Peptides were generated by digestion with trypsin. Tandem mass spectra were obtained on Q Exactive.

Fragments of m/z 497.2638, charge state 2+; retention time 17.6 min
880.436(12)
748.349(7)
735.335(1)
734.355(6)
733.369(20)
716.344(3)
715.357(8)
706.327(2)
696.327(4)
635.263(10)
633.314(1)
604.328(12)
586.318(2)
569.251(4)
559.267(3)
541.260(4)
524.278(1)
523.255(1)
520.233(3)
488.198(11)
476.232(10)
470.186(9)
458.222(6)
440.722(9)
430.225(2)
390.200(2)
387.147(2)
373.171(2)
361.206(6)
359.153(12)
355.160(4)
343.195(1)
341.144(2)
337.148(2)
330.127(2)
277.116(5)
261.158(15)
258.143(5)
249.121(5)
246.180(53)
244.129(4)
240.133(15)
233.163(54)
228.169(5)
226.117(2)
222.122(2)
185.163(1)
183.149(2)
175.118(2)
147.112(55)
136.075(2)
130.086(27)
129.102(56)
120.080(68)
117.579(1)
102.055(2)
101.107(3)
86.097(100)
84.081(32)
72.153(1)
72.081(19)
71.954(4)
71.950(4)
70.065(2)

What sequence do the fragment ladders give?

Precursor neutral mass is 992.513 Da (m/z 497.2638, charge state 2+).

Here is the y series, read from the C-terminus and starting from water plus a proton (19.018):
y1 147.112: +128.094 = K
y2 246.180: +99.068 = V
y3 361.206: +115.026 = D
y4 476.232: +115.026 = D
y5 604.328: +128.096 = K
y6 733.369: +129.041 = E
y7 880.436: +147.067 = F
Delta mass, final y ion to intact peptide (MH+): 113.08 = L/I

The b ions, taken from the N-terminus, build up from a proton (1.007):
b2 261.158: +260.151 = maybe F + L/I; order not shown
b3 390.200: +129.042 = E
b? 748.349: +358.149 = unidentified residues
Whole peptide (MH+, less water) minus the last b ion: 227.16 = maybe K + V; order not shown

Result: LFEKDDVK, 992.518 Da (calculated). The masses do not tell L from I, so that choice is not read from the ladders.

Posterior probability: 99%
Fragment annotation: imm(V) 72.08; imm(K-NH3) 84.08; imm(L/I) 86.10; imm(K) 101.11; imm(E) 102.06; imm(F) 120.08; y1-H2O 129.10; y1-NH3 130.09; y1 147.11; y2-H2O 228.17; a2 233.16; EK-H2O internal 240.13; KD internal 244.13; y2 246.18; FE-CO internal 249.12; EK internal 258.14; b2 261.16; FE internal 277.12; DDV internal 330.13; y3-H2O 343.20; EKD-H2O internal 355.16; KDD internal 359.15; y3 361.21; EKD internal 373.17; b3 390.20; y7++ 440.72; y4-H2O 458.22; y4 476.23; EKDD internal 488.20; y5-H2O 586.32; y5 604.33; y6-H2O 715.36; y6-NH3 716.34; y6 733.37; b6 748.35; y7 880.44